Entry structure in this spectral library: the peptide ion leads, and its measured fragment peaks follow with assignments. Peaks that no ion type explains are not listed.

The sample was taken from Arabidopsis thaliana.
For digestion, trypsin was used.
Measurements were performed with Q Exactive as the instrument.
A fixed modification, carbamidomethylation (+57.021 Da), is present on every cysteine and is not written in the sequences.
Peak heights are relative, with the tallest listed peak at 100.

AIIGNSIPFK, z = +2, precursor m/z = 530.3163
    120.082|25 (imm F)
    129.103|18 (y1-H2O)
    130.087|7 (y1-NH3)
    147.113|19 (y1)
    157.134|80 (a2)
    185.129|36 (b2)
    241.094|5 (int. GNS-H2O)
    259.105|7 (int. GNS)
    284.198|3 (int. IIG)
    294.183|11 (y2)
    372.188|7 (int. IGNS)
    391.235|100 (y3)
    705.390|8 (y6)
    762.419|39 (y7)
    875.504|27 (y8)
Match confidence: 99%